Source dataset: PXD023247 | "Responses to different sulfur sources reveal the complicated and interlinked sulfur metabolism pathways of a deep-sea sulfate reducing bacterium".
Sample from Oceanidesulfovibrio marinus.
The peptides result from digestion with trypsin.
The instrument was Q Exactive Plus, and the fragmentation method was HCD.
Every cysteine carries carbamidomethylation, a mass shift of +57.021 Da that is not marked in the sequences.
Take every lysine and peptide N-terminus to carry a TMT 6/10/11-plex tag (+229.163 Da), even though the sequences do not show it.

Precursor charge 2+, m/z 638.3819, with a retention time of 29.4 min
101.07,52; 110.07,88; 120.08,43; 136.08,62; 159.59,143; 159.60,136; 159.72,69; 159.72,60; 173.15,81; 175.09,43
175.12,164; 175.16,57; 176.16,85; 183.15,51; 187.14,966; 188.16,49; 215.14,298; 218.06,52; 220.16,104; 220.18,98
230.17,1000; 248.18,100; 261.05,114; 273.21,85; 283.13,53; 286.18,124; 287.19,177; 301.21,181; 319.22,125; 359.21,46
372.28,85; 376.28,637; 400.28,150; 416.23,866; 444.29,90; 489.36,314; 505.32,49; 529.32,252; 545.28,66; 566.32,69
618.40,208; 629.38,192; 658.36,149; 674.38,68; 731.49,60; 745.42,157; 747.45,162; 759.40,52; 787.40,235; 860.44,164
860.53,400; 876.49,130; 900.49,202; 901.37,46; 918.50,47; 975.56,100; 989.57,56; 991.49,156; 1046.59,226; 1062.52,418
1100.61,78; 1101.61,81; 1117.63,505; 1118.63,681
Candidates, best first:
1) AIDELEK	0.70
2) ADIELEK	0.25
Precursor neutral mass: 1274.749 Da
Matched peaks (first sequence): 230.17: tag ion; 273.21: a1; 301.21: b1; 376.28: y1; 505.32: y2; 529.32: b3; 618.40: y3; 629.38: precursor-H2O 2+; 658.36: b4; 747.45: y4; 900.49: b6; 975.56: y6